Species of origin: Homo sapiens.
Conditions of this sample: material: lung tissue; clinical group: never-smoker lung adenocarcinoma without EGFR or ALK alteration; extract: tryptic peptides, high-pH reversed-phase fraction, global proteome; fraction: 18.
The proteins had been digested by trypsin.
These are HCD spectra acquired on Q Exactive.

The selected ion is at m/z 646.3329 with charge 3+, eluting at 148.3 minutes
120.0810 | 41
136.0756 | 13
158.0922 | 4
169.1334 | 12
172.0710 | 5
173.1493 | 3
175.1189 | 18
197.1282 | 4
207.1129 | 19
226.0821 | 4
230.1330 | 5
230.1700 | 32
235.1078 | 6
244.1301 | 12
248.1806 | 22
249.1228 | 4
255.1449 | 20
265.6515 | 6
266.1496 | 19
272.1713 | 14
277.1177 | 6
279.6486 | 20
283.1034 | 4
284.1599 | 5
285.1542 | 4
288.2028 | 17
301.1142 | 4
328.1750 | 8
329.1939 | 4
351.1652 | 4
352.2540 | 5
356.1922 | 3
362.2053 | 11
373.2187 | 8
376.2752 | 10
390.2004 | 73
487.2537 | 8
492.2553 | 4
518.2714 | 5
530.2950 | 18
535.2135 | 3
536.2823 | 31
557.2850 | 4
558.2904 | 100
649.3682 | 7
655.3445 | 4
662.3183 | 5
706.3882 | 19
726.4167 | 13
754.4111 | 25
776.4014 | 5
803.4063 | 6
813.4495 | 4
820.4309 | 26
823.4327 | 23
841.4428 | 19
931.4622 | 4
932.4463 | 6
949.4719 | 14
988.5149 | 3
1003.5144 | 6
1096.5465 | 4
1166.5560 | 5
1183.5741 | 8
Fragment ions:
* 120.0810 = imm(F)
* 136.0756 = imm(Y)
* 158.0922 = y1-NH3
* 169.1334 = internal-PV-CO
* 172.0710 = internal-NG
* 175.1189 = y1
* 197.1282 = internal-PV
* 207.1129 = internal-SF-CO
* 230.1700 = tag ion
* 235.1078 = internal-SF
* 249.1228 = internal-FE-CO
* 255.1449 = y2-NH3
* 266.1496 = internal-PAP
* 272.1713 = y2
* 277.1177 = internal-FE
* 283.1034 = internal-ENG-H2O
* 284.1599 = internal-PVS
* 285.1542 = internal-NGI
* 301.1142 = internal-ENG
* 356.1922 = y3-NH3
* 362.2053 = a1
* 373.2187 = y3
* 390.2004 = b1
* 487.2537 = b2
* 518.2714 = y4-H2O
* 530.2950 = a3
* 536.2823 = y4
* 558.2904 = b3
* 649.3682 = y5
* 655.3445 = b4
* 706.3882 = y6
* 726.4167 = a5
* 754.4111 = b5
* 803.4063 = y7-NH3
* 813.4495 = a6
* 820.4309 = y7
* 823.4327 = b6-H2O
* 841.4428 = b6
* 931.4622 = y8-H2O
* 932.4463 = y8-NH3
* 949.4719 = y8
* 988.5149 = b7
* 1096.5465 = y9
* 1166.5560 = y10-NH3
* 1183.5741 = y10
Rank 1: [+229.1629]-C[+57.0215]PAPVSFENGIYTPR [99%]
Mods: a TMT 6/10/11-plex tag on the N-terminus and carbamidomethylation on C1 | Elemental formula: C84[13C]4H134N21[15N]O25S | Cleavages seen: 14 of 14 | Protein match: Complement C2 (C2, P06681) | Position in protein: 89-103 | Protein's organism: Homo sapiens | Order taken from the database: none